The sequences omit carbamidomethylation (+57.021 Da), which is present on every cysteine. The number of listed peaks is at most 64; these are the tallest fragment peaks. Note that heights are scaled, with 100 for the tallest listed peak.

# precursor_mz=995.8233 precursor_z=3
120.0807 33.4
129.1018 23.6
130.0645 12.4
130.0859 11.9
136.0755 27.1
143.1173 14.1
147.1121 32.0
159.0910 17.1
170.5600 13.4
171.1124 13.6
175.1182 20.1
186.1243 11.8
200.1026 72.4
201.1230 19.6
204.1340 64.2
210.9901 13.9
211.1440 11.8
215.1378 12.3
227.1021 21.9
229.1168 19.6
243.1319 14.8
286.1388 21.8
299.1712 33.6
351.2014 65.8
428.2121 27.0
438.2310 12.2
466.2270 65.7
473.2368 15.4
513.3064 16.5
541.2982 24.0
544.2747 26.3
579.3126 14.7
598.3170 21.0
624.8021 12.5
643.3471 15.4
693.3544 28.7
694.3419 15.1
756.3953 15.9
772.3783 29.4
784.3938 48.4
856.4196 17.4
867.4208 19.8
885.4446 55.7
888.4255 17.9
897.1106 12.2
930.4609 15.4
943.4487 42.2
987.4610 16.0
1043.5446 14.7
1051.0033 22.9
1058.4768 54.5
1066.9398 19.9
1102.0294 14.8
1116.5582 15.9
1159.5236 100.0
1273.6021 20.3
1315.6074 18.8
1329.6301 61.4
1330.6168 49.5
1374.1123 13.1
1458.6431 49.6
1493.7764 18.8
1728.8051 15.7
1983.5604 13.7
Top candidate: AQVELGWTPEFGLVEGLTDSYNLDFGK [almost certain, 99%]
PTMs: none | Elemental formula: C137H201N31O44 | Calculated mass: 2984.4444 Da | Mass error: +1.2 ppm | Explained intensity: 68% | Bond coverage: 18 of 26 | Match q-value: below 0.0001 | Protein: NAD-dependent epimerase/dehydratase domain-containing protein (AXG93_3822s1230, A0A176WJZ0) | Neutral mass: 2984.448 Da | Residues the ladder does not order: A1-Q2, P9-E15, G16-L17
Peaks accounted for: 147.1121: y1, 204.1340: y2, 351.2014: y3, 466.2270: y4, 579.3126: y5, 693.3544: y6, 856.4196: y7, 943.4487: y8, 1058.4768: y9, 1159.5236: y10, 1329.6301: y12, 1051.0033: y19 2+, 200.1026: b2, 299.1712: b3, 428.2121: b4, 541.2982: b5, 598.3170: b6, 784.3938: b7, 885.4446: b8, 129.1018: y1-H2O, 130.0859: y1-NH3, 186.1243: y2-H2O, 143.1173: internal-LG-CO, 171.1124: internal-LG, 201.1230: internal-VE-CO, 215.1378: internal-LT, 227.1021: internal-PE, 229.1168: internal-VE, 243.1319: internal-EL, 286.1388: internal-VEG, 544.2747: internal-PEFGL, 643.3471: internal-PEFGLV, 120.0807: Imm-F, 136.0755: Imm-Y, 159.0910: Imm-W

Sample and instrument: organism=Marchantia polymorpha. The protease used was trypsin. Fragmentation was carried out by HCD, with Q Exactive Plus as the instrument.